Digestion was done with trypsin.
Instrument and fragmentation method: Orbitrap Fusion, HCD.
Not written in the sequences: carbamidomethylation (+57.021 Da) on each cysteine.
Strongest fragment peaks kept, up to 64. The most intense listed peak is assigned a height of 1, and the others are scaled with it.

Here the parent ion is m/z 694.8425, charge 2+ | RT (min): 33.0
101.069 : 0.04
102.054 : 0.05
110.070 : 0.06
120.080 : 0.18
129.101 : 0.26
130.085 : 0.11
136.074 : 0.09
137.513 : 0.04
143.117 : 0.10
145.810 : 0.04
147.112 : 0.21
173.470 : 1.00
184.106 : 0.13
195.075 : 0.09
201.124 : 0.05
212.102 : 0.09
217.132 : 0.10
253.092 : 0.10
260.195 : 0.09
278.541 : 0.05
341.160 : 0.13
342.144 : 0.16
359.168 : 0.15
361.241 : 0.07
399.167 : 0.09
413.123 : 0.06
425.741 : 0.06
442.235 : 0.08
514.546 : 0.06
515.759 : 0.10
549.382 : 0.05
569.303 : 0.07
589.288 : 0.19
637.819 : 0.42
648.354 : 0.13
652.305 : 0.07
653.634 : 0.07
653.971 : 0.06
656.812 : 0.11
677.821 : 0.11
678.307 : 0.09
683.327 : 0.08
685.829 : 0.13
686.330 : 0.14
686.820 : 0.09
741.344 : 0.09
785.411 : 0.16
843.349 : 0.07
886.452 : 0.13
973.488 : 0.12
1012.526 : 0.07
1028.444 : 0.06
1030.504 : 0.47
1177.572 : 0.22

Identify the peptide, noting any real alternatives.
NPFGSTHSEATLK
Probability: 99%

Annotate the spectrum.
[(147.11, "y1"), (260.20, "y2"), (361.24, "y3"), (648.35, "y6"), (785.41, "y7"), (886.45, "y8"), (973.49, "y9"), (1030.50, "y10"), (515.76, "y10++"), (1177.57, "y11"), (589.29, "y11++"), (637.82, "y12++"), (212.10, "b2"), (359.17, "b3"), (1028.44, "b10"), (129.10, "y1-H2O"), (130.09, "y1-NH3"), (195.08, "b2-NH3"), (341.16, "b3-H2O"), (342.14, "b3-NH3"), (399.17, "b4-NH3"), (184.11, "a2"), (685.83, "precursor-H2O++"), (686.33, "precursor-NH3++"), (102.05, "imm(E)"), (110.07, "imm(H)"), (120.08, "imm(F)")]

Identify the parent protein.
Lipopolysaccharide-responsive and beige-like anchor (ROHU_036527, A0A498N1F6), residues 1817 to 1829.

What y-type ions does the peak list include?
y1, y2, y3, y6, y7, y8, y9, y10, y11 and y12.

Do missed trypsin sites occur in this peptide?
Missed sites: 0.